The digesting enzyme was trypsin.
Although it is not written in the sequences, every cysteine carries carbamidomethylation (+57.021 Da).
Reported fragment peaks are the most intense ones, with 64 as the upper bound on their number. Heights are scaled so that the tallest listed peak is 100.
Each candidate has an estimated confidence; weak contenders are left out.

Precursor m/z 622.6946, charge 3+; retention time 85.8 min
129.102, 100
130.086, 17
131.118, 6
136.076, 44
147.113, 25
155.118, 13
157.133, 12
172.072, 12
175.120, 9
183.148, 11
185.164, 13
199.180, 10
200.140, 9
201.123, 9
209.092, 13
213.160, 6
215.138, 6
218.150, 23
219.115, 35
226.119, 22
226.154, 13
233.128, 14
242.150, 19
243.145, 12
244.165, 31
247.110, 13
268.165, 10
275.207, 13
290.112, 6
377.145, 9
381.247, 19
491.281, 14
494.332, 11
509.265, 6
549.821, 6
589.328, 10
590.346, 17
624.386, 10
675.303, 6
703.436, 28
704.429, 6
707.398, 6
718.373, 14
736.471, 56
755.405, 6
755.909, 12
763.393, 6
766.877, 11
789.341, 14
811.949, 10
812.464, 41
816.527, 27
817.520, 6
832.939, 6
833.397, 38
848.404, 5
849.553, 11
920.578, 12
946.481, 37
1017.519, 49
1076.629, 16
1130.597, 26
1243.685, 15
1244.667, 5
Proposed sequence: KNPLGLIIALDENKEAK
Reliability: confident, 99%
Theoretical neutral mass: 1865.0622 Da
Error: -0.1 ppm
Backbone bonds with an ion: 11 of 16
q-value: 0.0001
Protein match: Maltase-glucoamylase (MGAM, O43451)
Protein's organism: Homo sapiens
Precursor neutral mass: 1865.062 Da
Stretches of unproven order: K1-N2, P3-L4, G5-L6, N13-E15
Marked peaks: 147.113 = y1, 218.150 = y2, 589.328 = y5, 718.373 = y6, 833.397 = y7, 946.481 = y8, 1017.519 = y9, 509.265 = y9^2, 1130.597 = y10, 1243.685 = y11, 707.398 = y13^2, 812.464 = y15^2, 243.145 = b2, 736.471 = b7, 849.553 = b8, 129.102 = y1-18, 130.086 = y1-17, 200.140 = y2-18, 201.123 = y2-17, 226.119 = b2-17, 268.165 = int PLG, 381.247 = int PLGL, 494.332 = int PLGLI
Probably co-isolated: M(+15.99)VADLENPYILVTDKK (3+, m/z 622.33): 247.110 = b2, 275.207 = y2, 491.281 = y4, 590.346 = y5, 675.303 = b6, 703.436 = y6, 789.341 = b7, 1076.629 = y9